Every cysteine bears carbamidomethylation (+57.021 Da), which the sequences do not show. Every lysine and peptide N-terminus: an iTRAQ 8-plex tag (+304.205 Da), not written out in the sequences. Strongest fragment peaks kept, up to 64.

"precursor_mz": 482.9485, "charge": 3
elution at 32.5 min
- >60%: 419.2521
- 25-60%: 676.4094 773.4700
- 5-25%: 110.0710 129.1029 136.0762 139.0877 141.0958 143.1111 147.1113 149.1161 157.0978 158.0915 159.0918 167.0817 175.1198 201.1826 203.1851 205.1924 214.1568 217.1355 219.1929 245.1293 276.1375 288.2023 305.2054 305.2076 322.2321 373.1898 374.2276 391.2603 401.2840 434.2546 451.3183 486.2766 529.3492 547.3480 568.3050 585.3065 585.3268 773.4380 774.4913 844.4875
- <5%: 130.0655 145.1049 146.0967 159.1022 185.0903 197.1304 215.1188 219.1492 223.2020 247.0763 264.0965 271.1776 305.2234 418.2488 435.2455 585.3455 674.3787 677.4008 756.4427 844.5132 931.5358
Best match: NPSAPFQIIR
P(correct): 99%
Mass error: -4.2 ppm | Explained intensity: 44% | Backbone bonds with an ion: 9 of 9 | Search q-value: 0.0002 | Protein: N-acetyltaurine hydrolase (PTER, A0ABI7YS32) | Location: 220-229 | Species: Felis catus | Observed mass: 1445.824 Da | Residues whose order the peaks leave open: none
Assignments: {"175.12": "y1", "288.20": "y2", "401.28": "y3", "529.35": "y4", "676.41": "y5", "773.47": "y6", "844.51": "y7", "931.54": "y8", "419.25": "b1", "674.38": "b4", "158.09": "y1-NH3", "271.18": "y2-NH3", "756.44": "y6-NH3", "585.33": "b3-H2O", "391.26": "a1", "373.19": "int PFQ"}

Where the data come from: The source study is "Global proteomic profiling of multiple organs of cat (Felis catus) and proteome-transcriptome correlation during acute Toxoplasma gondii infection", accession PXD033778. Taxonomy: Felis catus. Protein digestion was performed with trypsin. What were the spectra measured on? TripleTOF 5600.